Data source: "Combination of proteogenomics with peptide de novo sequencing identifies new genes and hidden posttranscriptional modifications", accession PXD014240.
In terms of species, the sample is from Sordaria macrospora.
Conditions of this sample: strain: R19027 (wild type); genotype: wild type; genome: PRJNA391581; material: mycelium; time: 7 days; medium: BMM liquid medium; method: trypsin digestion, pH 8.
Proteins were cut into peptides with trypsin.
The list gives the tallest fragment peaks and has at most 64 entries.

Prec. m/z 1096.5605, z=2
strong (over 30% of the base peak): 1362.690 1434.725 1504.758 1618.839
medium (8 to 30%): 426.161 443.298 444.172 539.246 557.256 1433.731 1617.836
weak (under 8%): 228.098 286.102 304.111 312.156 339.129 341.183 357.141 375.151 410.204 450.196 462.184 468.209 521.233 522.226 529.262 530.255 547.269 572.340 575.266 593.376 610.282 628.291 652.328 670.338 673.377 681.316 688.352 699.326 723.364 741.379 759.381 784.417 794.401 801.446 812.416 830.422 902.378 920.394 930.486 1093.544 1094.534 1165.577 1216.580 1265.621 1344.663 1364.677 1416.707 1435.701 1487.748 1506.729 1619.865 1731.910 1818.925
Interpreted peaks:
286.102,b_3-H2O
304.111,b_3
341.183,AAPT internal
357.141,b_4-H2O
375.151,b_4
443.298,y_4
444.172,b_5-H2O
462.184,b_5
547.269,a_6
557.256,b_6-H2O
572.340,y_5
575.266,b_6
670.338,b_7-H2O
673.377,y_6
688.352,b_7
741.379,b_8-H2O
759.381,b_8
784.417,y_7-NH3
801.446,y_7
812.416,b_9-H2O
830.422,b_9
930.486,y_8
1093.544,y_9
1265.621,y_11
1344.663,y_12-H2O
1362.690,y_12
1416.707,y_13-NH3
1433.731,y_13
1487.748,y_14-NH3
1504.758,y_14
1617.836,y_15
1618.839,y_15 iso1
Possible peptides:
- ESSASIIAAPTAYEQTEPAKK (99%)
Formula: C95H154N24O35
Calculated monoisotopic mass: 2191.1008 Da
Error: +2.6 ppm
Backbone bonds with an ion: 14 of 20
Source protein: DUF866 domain protein (SMACR_06259, A0A8S8ZHK9)
Taxon: Sordaria macrospora
Neutral mass: 2191.106 Da